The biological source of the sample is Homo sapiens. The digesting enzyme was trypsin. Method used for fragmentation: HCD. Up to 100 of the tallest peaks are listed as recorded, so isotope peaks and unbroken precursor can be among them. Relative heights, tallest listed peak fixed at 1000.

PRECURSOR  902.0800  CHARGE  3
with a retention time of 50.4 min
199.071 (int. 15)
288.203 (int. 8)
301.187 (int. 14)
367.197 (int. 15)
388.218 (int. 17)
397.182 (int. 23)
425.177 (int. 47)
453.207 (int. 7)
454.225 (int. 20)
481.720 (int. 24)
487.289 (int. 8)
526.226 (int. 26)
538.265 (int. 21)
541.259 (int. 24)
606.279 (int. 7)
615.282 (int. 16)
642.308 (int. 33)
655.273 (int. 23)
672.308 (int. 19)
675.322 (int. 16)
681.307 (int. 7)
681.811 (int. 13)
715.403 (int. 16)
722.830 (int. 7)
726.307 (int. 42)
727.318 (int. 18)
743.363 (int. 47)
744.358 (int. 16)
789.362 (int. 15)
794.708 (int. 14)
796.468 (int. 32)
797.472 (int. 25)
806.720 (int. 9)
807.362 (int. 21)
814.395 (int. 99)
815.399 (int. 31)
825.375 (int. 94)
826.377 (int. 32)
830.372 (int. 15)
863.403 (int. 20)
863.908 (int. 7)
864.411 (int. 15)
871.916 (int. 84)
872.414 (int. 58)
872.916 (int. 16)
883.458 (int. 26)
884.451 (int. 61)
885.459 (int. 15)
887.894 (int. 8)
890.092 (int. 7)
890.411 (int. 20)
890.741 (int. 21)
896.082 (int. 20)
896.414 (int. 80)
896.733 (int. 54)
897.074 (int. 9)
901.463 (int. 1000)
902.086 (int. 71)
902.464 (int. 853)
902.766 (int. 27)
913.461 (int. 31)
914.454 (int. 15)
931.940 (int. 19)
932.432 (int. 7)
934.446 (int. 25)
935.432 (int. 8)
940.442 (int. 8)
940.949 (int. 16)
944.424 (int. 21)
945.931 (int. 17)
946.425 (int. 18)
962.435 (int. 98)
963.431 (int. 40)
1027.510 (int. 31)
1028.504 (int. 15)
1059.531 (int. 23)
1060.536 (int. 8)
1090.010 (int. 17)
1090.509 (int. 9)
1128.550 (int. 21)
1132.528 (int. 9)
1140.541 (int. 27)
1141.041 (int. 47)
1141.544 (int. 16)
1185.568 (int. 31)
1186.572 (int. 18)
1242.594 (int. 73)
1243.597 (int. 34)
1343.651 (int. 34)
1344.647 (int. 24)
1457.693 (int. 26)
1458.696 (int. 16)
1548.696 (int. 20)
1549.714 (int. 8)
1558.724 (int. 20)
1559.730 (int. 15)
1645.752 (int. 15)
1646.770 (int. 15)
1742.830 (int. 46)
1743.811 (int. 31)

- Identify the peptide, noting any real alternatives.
  DTAHTEAVHPSTNTGGTNVATTSSGYK
Probability correct: 0.99

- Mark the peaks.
  199.071 = b2-H2O; 367.197 = y3; 397.182 = a4; 425.177 = b4; 454.225 = y4; 481.720 = b9++; 526.226 = b5; 541.259 = y5; 615.282 = b12-H2O++; 642.308 = y6; 655.273 = b6; 672.308 = b13-H2O++; 681.307 = b13++; 722.830 = b14-H2O++; 726.307 = b7; 743.363 = y7; 807.362 = b8-H2O; 814.395 = y8; 815.399 = y8 M+1; 825.375 = b8; 826.377 = b8 M+1; 830.372 = b17-H2O++; 863.403 = y18-NH3++; 863.908 = y18-NH3++ M+1; 871.916 = y18++; 872.414 = y18++ M+1; 872.916 = y18++ M+2; 887.894 = b18-NH3++; 896.082 = parent-H2O+++; 896.414 = b18++; 902.086 = parent+++; 913.461 = y9; 931.940 = y19-NH3++; 940.442 = y19++; 940.949 = y19++ M+1; 944.424 = b9-H2O; 945.931 = b19++; 946.425 = b19++ M+1; 962.435 = b9; 963.431 = b9 M+1; 1027.510 = y10; 1028.504 = y10 M+1; 1090.010 = y22++; 1090.509 = y22++ M+1; 1128.550 = y11; 1140.541 = y23++; 1141.041 = y23++ M+1; 1141.544 = y23++ M+2; 1185.568 = y12; 1186.572 = y12 M+1; 1242.594 = y13; 1243.597 = y13 M+1; 1343.651 = y14; 1344.647 = y14 M+1; 1457.693 = y15; 1458.696 = y15 M+1; 1558.724 = y16; 1559.730 = y16 M+1; 1645.752 = y17; 1742.830 = y18

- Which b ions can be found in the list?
  b4, b5, b6, b7, b8, b9, b13, b18 and b19.